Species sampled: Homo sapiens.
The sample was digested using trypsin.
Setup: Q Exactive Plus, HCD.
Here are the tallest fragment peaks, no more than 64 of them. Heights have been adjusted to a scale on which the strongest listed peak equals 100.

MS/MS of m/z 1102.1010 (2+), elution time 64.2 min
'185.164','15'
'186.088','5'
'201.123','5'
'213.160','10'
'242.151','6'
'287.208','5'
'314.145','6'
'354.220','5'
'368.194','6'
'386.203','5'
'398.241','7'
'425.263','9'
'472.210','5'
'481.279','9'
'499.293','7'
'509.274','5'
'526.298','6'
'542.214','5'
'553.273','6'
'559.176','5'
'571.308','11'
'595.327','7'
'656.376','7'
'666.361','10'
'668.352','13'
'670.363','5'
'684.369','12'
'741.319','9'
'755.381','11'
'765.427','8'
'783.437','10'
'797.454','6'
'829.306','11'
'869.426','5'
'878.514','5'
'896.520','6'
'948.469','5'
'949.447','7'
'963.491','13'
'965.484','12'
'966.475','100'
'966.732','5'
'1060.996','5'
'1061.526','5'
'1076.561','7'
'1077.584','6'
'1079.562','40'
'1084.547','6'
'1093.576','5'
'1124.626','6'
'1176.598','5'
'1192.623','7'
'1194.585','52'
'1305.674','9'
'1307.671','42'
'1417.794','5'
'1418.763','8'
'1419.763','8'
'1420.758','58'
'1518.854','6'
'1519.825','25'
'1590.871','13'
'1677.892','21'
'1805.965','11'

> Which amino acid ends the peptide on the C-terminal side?
The residue is lysine (K).

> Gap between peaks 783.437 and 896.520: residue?
Observed 113.083, residue mass 113.084, matched to leucine or isoleucine (L/I).

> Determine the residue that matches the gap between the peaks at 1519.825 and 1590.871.
With a residue mass of 71.037, alanine (A) matches the gap of 71.046.

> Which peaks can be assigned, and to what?
354.220 is y3 +QAK(+8); 425.263 is y4 +A; 668.352 is y7 +GGE; 755.381 is y8 +S; 869.426 is y9 +N; 966.475 is y10 +P; 1079.562 is y11 +L; 1194.585 is y12 +D; 1307.671 is y13 +L; 1420.758 is y14 +L; 1519.825 is y15 +V; 1590.871 is y16 +A; 1677.892 is y17 +S; 1805.965 is y19 +GA; 213.160 is b2 +LV; 398.241 is b4 +GQ; 526.298 is b6 +GA; 684.369 is b8 +SA; 783.437 is b9 +V; 896.520 is b10 +L; 1124.626 is b12 +LD; 948.469 is y10-18; 949.447 is y10-17; 509.274 is b6-17; 595.327 is b7-18; 666.361 is b8-18; 765.427 is b9-18; 878.514 is b10-18; 185.164 is a2; 656.376 is a8; 1093.576 is parent-17(2+); 186.088 is internal GQ; 314.145 is internal GQGA

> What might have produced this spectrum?
LVGQGASAVLLDLPNSGGEAQAK(+8) (0.99)

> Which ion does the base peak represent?
The ion y10 accounts for m/z 966.475: the last 10 residues (PNSGGEAQAK), charge 1+.